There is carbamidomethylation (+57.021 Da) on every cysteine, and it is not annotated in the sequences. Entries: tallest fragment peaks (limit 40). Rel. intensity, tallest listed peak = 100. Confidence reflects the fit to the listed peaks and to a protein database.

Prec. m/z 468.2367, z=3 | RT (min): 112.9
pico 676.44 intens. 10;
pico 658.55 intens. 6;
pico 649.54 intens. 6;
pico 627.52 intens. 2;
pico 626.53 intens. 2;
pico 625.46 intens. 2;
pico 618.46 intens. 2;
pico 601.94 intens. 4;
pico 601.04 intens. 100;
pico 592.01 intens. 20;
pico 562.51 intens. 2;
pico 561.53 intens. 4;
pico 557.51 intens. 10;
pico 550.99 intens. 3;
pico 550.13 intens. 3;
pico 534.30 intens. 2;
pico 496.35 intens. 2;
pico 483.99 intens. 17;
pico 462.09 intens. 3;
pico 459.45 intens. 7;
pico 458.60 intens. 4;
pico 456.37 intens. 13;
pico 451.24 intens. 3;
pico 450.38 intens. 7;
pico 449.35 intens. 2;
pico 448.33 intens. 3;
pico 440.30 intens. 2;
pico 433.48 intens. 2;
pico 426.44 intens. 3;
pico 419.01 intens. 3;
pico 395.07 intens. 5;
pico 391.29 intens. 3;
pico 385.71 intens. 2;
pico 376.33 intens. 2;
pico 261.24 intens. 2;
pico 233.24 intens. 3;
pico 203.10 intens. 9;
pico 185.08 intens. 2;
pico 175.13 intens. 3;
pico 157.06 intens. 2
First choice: SDSFDLLEAIHR (confidence 0.99)
Modified residues: none; Molecular formula: C61H95N17O21; Theoretical neutral mass: 1401.6888 Da; Mass error: -0.4 ppm; Bonds covered: 6 of 11; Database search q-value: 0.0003; Precursor neutral mass: 1401.688 Da; Stretches of unproven order: E8-R12
Fragment annotation:
625.46,y5
426.44,y7²⁺
483.99,y8²⁺
557.51,y9²⁺
601.04,y10²⁺
658.55,y11²⁺
203.10,b2
592.01,y10-H2O²⁺

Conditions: Source species: Magallana gigas. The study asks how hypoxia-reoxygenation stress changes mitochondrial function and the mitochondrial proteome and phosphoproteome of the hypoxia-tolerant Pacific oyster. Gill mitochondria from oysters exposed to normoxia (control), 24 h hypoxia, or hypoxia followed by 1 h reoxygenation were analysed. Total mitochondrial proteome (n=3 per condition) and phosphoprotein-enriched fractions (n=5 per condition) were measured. Recorded for this sample: material: gill mitochondria; extract: phosphoprotein-enriched mitochondrial proteins. Cleavage enzyme: trypsin. The spectra were recorded with CID fragmentation. Fragment tolerance: 0.5 m/z.